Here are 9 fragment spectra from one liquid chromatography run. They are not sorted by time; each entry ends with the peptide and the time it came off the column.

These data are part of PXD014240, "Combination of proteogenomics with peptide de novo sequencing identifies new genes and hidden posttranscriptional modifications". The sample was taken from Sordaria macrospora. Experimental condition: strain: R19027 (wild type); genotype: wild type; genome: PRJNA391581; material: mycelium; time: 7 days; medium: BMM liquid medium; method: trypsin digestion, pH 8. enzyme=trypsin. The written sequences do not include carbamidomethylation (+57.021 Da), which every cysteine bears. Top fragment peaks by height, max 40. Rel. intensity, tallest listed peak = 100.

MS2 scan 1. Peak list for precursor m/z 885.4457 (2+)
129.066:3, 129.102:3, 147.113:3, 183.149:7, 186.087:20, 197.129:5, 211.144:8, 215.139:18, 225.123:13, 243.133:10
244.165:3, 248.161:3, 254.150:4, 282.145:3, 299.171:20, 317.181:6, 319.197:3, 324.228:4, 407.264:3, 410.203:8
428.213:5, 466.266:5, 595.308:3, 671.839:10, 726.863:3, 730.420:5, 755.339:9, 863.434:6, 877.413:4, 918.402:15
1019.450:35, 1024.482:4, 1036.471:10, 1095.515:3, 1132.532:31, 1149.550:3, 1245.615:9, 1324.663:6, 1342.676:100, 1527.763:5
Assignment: ELGQPLLTYCEFATK (prob. 0.99)
Peak labels: 147.113 -> y1 | 248.161 -> y2 | 319.197 -> y3 | 466.266 -> y4 | 595.308 -> y5 | 755.339 -> y6 | 918.402 -> y7 | 1019.450 -> y8 | 1132.532 -> y9 | 1245.615 -> y10 | 1342.676 -> y11 | 671.839 -> y11²⁺ | 1527.763 -> y13 | 243.133 -> b2 | 428.213 -> b4 | 129.102 -> y1-H2O | 1324.663 -> y11-H2O | 726.863 -> y12-H2O²⁺ | 225.123 -> b2-H2O | 282.145 -> b3-H2O | 410.203 -> b4-H2O | 215.139 -> a2 | 183.149 -> PL-CO internal | 186.087 -> GQ internal | 211.144 -> PL internal | 299.171 -> LGQ internal | 324.228 -> PLL internal
RT (min): 69.8

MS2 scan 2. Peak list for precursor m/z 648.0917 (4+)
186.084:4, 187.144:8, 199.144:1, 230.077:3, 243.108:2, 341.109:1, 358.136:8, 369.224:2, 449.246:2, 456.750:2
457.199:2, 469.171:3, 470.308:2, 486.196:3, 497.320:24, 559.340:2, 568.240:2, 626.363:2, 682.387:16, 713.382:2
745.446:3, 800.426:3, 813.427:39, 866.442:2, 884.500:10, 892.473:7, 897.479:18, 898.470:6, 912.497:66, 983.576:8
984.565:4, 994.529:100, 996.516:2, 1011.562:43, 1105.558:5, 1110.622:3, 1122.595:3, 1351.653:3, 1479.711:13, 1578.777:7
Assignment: TIVRPDMVVVGANDQPPSSEPPRK (prob. 0.99)
Peak labels: 497.320 -> y4 | 626.363 -> y5 | 713.382 -> y6 | 800.426 -> y7 | 897.479 -> y8 | 449.246 -> y8²⁺ | 994.529 -> y9 | 1122.595 -> y10 | 1351.653 -> y12 | 1479.711 -> y14 | 1578.777 -> y15 | 470.308 -> b4 | 682.387 -> b6 | 813.427 -> b7 | 912.497 -> b8 | 456.750 -> b8²⁺ | 1011.562 -> b9 | 1110.622 -> b10 | 1105.558 -> y10-NH3 | 187.144 -> a2 | 884.500 -> a8 | 199.144 -> VV internal | 230.077 -> ND internal | 243.108 -> GAN internal | 358.136 -> NDQ internal
RT (min): 41.2

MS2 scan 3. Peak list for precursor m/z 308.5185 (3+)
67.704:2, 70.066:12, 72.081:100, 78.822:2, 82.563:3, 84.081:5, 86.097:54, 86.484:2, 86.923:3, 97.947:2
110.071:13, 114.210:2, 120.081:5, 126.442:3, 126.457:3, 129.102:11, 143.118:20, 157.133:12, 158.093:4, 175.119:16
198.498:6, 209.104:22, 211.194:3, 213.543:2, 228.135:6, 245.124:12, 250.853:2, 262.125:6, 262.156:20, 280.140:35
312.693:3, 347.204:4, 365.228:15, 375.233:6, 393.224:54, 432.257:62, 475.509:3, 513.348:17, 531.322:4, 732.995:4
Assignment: HAALVGLSR (prob. 0.99)
Peak labels: 175.119 -> y1 | 375.233 -> y3 | 432.257 -> y4 | 531.322 -> y5 | 209.104 -> b2 | 280.140 -> b3 | 393.224 -> b4 | 158.093 -> y1-NH3 | 245.124 -> y2-NH3 | 262.125 -> b3-H2O | 365.228 -> a4 | 72.081 -> Imm-V | 86.097 -> Imm-L/I | 110.071 -> Imm-H
RT (min): 15.6

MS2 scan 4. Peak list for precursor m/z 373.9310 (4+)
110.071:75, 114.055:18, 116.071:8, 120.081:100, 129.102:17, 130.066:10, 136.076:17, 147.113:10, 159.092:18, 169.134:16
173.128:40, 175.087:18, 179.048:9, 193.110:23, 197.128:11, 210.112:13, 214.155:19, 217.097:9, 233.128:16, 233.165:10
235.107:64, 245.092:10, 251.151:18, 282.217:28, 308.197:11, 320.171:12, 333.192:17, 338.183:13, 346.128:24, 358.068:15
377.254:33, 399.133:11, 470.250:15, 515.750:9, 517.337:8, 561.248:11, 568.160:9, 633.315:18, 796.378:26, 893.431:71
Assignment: DFSLHPYYHWK (prob. 0.99)
Peak labels: 147.113 -> y1 | 333.192 -> y2 | 470.250 -> y3 | 633.315 -> y4 | 796.378 -> y5 | 893.431 -> y6 | 515.750 -> y7²⁺ | 129.102 -> y1-H2O | 245.092 -> b2-H2O | 235.107 -> a2 | 251.151 -> LH internal | 320.171 -> SLH-H2O internal | 338.183 -> SLH internal | 561.248 -> HPYY internal | 110.071 -> Imm-H | 120.081 -> Imm-F | 136.076 -> Imm-Y | 159.092 -> Imm-W
RT (min): 45.6

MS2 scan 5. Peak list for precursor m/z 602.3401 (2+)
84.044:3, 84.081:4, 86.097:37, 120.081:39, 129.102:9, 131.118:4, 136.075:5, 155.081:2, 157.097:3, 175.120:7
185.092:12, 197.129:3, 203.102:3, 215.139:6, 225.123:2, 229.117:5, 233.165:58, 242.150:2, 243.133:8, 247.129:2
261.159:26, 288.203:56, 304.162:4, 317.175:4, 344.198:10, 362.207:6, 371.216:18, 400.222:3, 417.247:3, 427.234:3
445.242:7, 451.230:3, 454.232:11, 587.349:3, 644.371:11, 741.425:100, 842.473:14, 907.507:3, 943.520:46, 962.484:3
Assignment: FLTTPGALDIR (prob. 0.99)
Peak labels: 175.120 -> y1 | 288.203 -> y2 | 587.349 -> y5 | 644.371 -> y6 | 741.425 -> y7 | 371.216 -> y7²⁺ | 842.473 -> y8 | 943.520 -> y9 | 261.159 -> b2 | 362.207 -> b3 | 344.198 -> b3-H2O | 445.242 -> b4-H2O | 233.165 -> a2 | 155.081 -> PG internal | 185.092 -> TT-H2O internal | 197.129 -> LT-H2O internal | 203.102 -> TT internal | 215.139 -> LT internal | 229.117 -> LD internal | 242.150 -> GAL internal | 454.232 -> PGALD internal | 86.097 -> Imm-L/I | 120.081 -> Imm-F
RT (min): 58.5

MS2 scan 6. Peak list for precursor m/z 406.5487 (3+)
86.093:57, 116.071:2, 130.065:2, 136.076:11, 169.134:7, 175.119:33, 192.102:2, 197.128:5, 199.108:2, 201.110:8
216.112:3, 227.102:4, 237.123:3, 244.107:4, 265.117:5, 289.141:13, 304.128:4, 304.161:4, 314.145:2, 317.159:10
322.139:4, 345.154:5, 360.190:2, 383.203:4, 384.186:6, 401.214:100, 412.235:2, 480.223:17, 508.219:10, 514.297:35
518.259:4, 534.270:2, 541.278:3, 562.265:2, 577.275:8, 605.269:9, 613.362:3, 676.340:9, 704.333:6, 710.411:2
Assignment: YTGWPVIPER (prob. 0.99)
Peak labels: 175.119 -> y1 | 304.161 -> y2 | 401.214 -> y3 | 201.110 -> y3²⁺ | 514.297 -> y4 | 613.362 -> y5 | 710.411 -> y6 | 265.117 -> b2 | 322.139 -> b3 | 508.219 -> b4 | 605.269 -> b5 | 704.333 -> b6 | 383.203 -> y3-H2O | 384.186 -> y3-NH3 | 192.102 -> y3-H2O²⁺ | 304.128 -> b3-H2O | 237.123 -> a2 | 480.223 -> a4 | 577.275 -> a5 | 676.340 -> a6 | 169.134 -> PV-CO internal | 197.128 -> PV internal | 199.108 -> PE-CO internal | 216.112 -> GW-CO internal | 227.102 -> PE internal | 244.107 -> GW internal | 345.154 -> TGW internal | 136.076 -> Imm-Y
RT (min): 56.4

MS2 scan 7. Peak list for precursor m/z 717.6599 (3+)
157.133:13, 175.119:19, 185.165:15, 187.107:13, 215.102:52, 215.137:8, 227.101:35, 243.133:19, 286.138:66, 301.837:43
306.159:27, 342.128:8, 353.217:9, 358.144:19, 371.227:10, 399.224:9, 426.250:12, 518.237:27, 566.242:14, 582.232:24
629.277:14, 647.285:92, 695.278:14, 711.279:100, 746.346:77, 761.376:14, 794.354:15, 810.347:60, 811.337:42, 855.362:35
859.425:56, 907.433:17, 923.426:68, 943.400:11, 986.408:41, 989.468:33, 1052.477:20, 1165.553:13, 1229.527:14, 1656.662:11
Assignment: VDAIDDPEMLELVEM[Oxidation]EMR (prob. 0.95)
Peak labels: 175.119 -> y1 | 306.159 -> y2 | 582.232 -> y4 | 711.279 -> y5 | 810.347 -> y6 | 923.426 -> y7 | 1052.477 -> y8 | 1165.553 -> y9 | 215.102 -> b2 | 286.138 -> b3 | 399.224 -> b4 | 629.277 -> b6 | 855.362 -> b8 | 986.408 -> b9 | 518.237 -> y4-CH4SO | 746.346 -> y6-CH4SO | 187.107 -> a2 | 371.227 -> a4 | 215.137 -> LE-CO internal | 227.101 -> PE internal | 243.133 -> LE internal | 342.128 -> DPE internal | 358.144 -> PEM internal
RT (min): 99.3

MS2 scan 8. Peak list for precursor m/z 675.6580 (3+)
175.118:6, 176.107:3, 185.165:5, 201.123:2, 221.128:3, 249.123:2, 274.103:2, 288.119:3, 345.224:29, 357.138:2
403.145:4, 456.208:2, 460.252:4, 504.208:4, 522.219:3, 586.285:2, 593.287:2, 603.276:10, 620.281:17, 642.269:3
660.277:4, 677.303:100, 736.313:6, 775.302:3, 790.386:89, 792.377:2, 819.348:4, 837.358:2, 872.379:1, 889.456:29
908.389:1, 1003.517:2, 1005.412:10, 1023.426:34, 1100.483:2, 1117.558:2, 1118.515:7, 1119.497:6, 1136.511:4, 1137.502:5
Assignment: FTDGTVDTADIVIGCDGIR (prob. 0.99)
Peak labels: 175.118 -> y1 | 345.224 -> y3 | 460.252 -> y4 | 620.281 -> y5 | 677.303 -> y6 | 790.386 -> y7 | 889.456 -> y8 | 1117.558 -> y10 | 249.123 -> b2 | 522.219 -> b5 | 736.313 -> b7 | 837.358 -> b8 | 908.389 -> b9 | 1023.426 -> b10 | 1136.511 -> b11 | 660.277 -> y6-NH3 | 586.285 -> y11-NH3²⁺ | 504.208 -> b5-H2O | 603.276 -> b6-H2O | 819.348 -> b8-H2O | 1005.412 -> b10-H2O | 221.128 -> a2 | 201.123 -> TV internal | 274.103 -> TDG internal | 288.119 -> DTA internal | 403.145 -> DTAD internal
RT (min): 68.8

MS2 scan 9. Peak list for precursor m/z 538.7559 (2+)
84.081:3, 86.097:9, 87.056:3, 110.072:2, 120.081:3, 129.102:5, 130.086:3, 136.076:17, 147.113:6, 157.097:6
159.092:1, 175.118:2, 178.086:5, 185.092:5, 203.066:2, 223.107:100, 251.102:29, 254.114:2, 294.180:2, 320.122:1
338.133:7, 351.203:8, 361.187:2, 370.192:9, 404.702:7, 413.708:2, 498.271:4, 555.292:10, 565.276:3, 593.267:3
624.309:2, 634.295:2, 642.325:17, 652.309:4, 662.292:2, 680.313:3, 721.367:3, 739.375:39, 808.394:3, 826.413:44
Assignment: SYSPSGFGFK (prob. 0.99)
Peak labels: 147.113 -> y1 | 294.180 -> y2 | 351.203 -> y3 | 498.271 -> y4 | 555.292 -> y5 | 642.325 -> y6 | 739.375 -> y7 | 370.192 -> y7²⁺ | 826.413 -> y8 | 413.708 -> y8²⁺ | 251.102 -> b2 | 338.133 -> b3 | 129.102 -> y1-H2O | 130.086 -> y1-NH3 | 624.309 -> y6-H2O | 721.367 -> y7-H2O | 361.187 -> y7-H2O²⁺ | 808.394 -> y8-H2O | 404.702 -> y8-H2O²⁺ | 320.122 -> b3-H2O | 223.107 -> a2 | 157.097 -> SP-CO internal | 185.092 -> SP internal | 593.267 -> PSGFGF internal | 84.081 -> Imm-K-NH3 | 120.081 -> Imm-F | 136.076 -> Imm-Y
RT (min): 40.1